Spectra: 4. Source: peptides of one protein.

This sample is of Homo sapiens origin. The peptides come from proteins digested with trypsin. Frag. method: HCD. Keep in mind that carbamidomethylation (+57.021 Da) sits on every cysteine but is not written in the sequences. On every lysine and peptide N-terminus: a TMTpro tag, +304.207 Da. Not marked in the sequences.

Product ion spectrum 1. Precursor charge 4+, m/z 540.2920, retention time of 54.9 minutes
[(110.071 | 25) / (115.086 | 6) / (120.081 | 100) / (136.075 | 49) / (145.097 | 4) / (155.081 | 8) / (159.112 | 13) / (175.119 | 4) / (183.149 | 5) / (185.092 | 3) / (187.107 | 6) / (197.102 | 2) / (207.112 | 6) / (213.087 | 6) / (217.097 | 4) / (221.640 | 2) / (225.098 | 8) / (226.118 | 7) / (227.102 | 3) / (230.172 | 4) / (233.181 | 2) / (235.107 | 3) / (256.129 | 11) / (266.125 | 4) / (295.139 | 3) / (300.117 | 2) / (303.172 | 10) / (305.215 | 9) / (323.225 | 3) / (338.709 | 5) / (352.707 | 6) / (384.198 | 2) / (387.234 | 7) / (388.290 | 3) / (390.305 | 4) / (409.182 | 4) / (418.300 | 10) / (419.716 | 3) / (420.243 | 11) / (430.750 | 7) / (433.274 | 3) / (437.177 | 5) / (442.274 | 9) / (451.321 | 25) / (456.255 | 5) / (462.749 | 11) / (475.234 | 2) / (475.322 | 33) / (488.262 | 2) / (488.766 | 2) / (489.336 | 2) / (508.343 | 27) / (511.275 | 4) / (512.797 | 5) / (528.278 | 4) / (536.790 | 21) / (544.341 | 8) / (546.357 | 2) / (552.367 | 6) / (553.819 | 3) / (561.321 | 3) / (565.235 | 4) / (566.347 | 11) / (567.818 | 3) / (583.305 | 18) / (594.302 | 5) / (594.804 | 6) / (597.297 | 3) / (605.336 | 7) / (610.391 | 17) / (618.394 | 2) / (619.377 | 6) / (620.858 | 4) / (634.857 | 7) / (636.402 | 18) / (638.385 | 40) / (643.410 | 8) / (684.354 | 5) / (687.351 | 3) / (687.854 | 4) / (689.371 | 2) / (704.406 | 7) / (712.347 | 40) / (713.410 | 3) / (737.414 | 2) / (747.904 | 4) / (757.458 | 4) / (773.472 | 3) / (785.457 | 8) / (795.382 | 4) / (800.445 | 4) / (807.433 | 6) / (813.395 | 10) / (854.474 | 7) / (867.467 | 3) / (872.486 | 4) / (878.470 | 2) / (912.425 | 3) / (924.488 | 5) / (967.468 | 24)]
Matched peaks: 451.321 (y1 +K) | 508.343 (y2 +G) | 636.402 (y3 +Q) | 387.234 (y4²⁺ +H) | 430.750 (y5²⁺ +S) | 488.262 (y6²⁺ +D) | 536.790 (y7²⁺ +P) | 594.302 (y8²⁺ +D) | 687.351 (y10²⁺ +SV) | 418.300 (b1 +L) | 475.322 (b2 +G) | 638.385 (b3 +Y) | 785.457 (b4 +F) | 872.486 (b5 +S) | 618.394 (y3-H2O) | 619.377 (y3-NH3) | 528.278 (y7-NH3²⁺) | 854.474 (b5-H2O) | 390.305 (a1) | 610.391 (a3) | 757.458 (a4) | 159.112 (internal-SV-CO) | 185.092 (internal-DP-CO) | 187.107 (internal-SV) | 197.102 (internal-SH-CO) | 207.112 (internal-FS-CO) | 213.087 (internal-DP) | 217.097 (internal-FS-H2O) | 225.098 (internal-SH) | 235.107 (internal-FS) | 266.125 (internal-HQ) | 300.117 (internal-PDS) | 437.177 (internal-PDSH) | 565.235 (internal-PDSHQ) | 110.071 (imm H) | 120.081 (imm F) | 136.075 (imm Y) | 305.215 (whole tag) | 488.766 (y6²⁺ M+1) | 594.804 (y8²⁺ M+1) | 687.854 (y10²⁺ M+1)
Rank 1: LGYFSVDPDSHQGK
Certainty: near certain

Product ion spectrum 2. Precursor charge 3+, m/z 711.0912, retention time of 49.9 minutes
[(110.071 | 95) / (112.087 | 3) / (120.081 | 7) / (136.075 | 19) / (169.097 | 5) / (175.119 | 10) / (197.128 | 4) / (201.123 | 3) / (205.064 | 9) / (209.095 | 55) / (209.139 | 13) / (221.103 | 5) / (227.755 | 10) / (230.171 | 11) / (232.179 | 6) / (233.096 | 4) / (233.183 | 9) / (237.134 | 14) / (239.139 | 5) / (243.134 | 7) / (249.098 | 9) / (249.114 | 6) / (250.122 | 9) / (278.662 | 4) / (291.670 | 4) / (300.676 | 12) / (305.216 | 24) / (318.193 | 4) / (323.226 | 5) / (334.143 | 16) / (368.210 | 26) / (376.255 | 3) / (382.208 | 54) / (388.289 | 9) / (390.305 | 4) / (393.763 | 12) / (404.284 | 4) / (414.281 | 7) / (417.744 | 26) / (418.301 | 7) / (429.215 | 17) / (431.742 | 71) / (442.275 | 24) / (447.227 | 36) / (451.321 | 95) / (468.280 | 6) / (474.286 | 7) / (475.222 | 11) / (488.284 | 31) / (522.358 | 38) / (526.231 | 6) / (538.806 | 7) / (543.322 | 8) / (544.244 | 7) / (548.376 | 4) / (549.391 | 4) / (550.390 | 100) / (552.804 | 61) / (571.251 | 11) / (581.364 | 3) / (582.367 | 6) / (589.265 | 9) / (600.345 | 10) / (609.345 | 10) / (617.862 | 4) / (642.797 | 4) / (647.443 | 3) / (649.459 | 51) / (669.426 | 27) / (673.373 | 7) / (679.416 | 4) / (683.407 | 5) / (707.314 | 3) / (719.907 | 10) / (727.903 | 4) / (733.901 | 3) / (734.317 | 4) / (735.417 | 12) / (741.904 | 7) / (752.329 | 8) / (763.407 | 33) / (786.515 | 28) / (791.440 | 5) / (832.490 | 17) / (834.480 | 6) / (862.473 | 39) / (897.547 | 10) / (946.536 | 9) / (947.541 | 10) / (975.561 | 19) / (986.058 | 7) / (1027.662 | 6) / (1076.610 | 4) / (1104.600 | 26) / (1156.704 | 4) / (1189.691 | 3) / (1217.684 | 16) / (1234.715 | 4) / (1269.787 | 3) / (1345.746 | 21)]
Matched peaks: 451.321 (y1 +K) | 550.390 (y2 +V) | 649.459 (y3 +V) | 786.515 (y4 +H) | 393.763 (y4²⁺) | 1027.662 (y6 +LQ) | 1156.704 (y7 +E) | 1269.787 (y8 +I) | 442.275 (b1 +H) | 543.322 (b2 +T) | 600.345 (b3 +G) | 300.676 (b3²⁺) | 763.407 (b4 +Y) | 382.208 (b4²⁺) | 862.473 (b5 +V) | 431.742 (b5²⁺) | 975.561 (b6 +I) | 488.284 (b6²⁺) | 1104.600 (b7 +E) | 552.804 (b7²⁺) | 1217.684 (b8 +L) | 609.345 (b8²⁺) | 1345.746 (b9 +Q) | 673.373 (b9²⁺) | 741.904 (b10²⁺ +H) | 791.440 (b11²⁺ +V) | 897.547 (y5-NH3) | 291.670 (b3-H2O²⁺) | 414.281 (a1) | 735.417 (a4) | 834.480 (a5) | 1076.610 (a7) | 1189.691 (a8) | 209.139 (internal-HV-CO) | 237.134 (internal-HV) | 243.134 (internal-IE) | 110.071 (imm H) | 136.075 (imm Y) | 305.216 (whole tag)
Rank 1: HTGYVIELQHVVK
Certainty: near certain

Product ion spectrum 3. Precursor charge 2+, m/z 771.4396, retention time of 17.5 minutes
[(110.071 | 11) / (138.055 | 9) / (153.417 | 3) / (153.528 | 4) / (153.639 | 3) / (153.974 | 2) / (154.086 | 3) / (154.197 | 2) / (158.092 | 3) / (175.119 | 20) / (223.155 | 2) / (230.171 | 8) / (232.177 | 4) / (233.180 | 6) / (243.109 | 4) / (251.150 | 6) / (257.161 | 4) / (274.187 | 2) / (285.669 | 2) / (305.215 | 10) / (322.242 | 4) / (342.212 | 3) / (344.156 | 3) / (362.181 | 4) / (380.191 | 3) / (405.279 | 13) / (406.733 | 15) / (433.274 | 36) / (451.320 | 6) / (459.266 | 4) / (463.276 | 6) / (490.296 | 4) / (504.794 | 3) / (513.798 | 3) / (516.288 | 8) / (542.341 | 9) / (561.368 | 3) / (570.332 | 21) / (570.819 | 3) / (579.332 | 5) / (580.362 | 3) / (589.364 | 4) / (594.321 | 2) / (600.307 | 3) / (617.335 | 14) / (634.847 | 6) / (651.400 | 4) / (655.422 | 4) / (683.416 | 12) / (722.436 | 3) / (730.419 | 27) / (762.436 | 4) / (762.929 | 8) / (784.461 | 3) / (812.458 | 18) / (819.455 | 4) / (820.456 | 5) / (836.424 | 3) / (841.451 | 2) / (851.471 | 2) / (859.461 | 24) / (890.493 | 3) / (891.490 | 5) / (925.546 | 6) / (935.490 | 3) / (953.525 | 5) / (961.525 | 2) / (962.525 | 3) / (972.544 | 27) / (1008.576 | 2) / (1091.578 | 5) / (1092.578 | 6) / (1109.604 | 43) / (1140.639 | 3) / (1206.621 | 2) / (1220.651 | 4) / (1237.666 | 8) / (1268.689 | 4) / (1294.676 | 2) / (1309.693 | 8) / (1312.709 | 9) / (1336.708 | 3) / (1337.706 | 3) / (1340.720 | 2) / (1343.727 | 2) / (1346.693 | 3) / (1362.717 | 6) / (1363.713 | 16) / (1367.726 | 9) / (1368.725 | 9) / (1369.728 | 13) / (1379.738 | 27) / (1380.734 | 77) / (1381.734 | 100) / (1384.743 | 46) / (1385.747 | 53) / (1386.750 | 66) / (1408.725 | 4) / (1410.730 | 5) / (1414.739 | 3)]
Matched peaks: 175.119 (y1 +R) | 274.187 (y2 +V) | 459.266 (y4 +GQ) | 516.288 (y5 +G) | 617.335 (y6 +T) | 730.419 (y7 +I) | 859.461 (y8 +E) | 972.544 (y9 +L) | 1109.604 (y10 +H) | 433.274 (b1 +Q) | 570.332 (b2 +H) | 683.416 (b3 +L) | 812.458 (b4 +E) | 925.546 (b5 +I) | 463.276 (b5²⁺) | 513.798 (b6²⁺ +T) | 1140.639 (b8 +GG) | 570.819 (b8²⁺) | 1268.689 (b9 +Q) | 634.847 (b9²⁺) | 158.092 (y1-NH3) | 257.161 (y2-NH3) | 600.307 (y6-NH3) | 841.451 (y8-H2O) | 1092.578 (y10-NH3) | 1008.576 (b6-H2O) | 504.794 (b6-H2O²⁺) | 405.279 (a1) | 542.341 (a2) | 655.422 (a3) | 784.461 (a4) | 762.436 (prec-H2O²⁺) | 762.929 (prec-NH3²⁺) | 243.109 (internal-GGQ) | 344.156 (internal-TGGQ) | 362.181 (internal-HLE-H2O) | 380.191 (internal-HLE) | 110.071 (imm H) | 305.215 (whole tag)
Rank 1: QHLEITGGQVR
Certainty: near certain

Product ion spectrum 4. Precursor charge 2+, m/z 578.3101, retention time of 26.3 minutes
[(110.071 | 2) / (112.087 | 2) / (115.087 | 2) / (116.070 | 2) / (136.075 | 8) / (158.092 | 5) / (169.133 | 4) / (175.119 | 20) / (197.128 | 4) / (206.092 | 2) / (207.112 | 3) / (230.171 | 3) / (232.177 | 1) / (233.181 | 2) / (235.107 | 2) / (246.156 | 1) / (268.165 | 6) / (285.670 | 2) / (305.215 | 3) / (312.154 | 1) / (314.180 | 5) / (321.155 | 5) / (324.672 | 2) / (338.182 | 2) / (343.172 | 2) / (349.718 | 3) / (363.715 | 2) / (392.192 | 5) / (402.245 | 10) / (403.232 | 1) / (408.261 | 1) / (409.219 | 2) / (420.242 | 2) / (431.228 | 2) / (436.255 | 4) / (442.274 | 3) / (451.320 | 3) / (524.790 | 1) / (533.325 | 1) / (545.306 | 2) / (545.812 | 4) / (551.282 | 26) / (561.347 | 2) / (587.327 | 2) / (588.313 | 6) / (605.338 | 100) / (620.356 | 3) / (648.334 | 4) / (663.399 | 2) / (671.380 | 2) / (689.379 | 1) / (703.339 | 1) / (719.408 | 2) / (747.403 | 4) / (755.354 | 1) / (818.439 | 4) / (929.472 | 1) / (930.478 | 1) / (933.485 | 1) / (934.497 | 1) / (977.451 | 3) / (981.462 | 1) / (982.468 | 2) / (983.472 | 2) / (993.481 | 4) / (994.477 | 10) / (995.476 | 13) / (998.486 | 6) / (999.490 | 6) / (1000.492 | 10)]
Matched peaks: 175.119 (y1 +R) | 338.182 (y2 +Y) | 409.219 (y3 +A) | 605.338 (y5 +PV) | 436.255 (b1 +M) | 551.282 (b2 +D) | 648.334 (b3 +P) | 747.403 (b4 +V) | 818.439 (b5 +A) | 158.092 (y1-NH3) | 321.155 (y2-NH3) | 392.192 (y3-NH3) | 588.313 (y5-NH3) | 703.339 (y6-NH3) | 408.261 (a1) | 719.408 (a4) | 169.133 (internal-PV-CO) | 197.128 (internal-PV) | 207.112 (internal-AY-CO) | 235.107 (internal-AY) | 268.165 (internal-PVA) | 312.154 (internal-DPV) | 431.228 (internal-PVAY) | 112.087 (imm R-NH3) | 136.075 (imm Y) | 305.215 (whole tag)
Rank 1: MDPVAYR
Certainty: near certain

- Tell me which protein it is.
  Glutamine--tRNA ligase (QARS1, P47897).

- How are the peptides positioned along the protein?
  QHLEITGGQVR (255-265), MDPVAYR (413-419), HTGYVIELQHVVK (640-652), LGYFSVDPDSHQGK (746-759).

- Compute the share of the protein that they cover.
  45 of 775 amino acid residues (6%).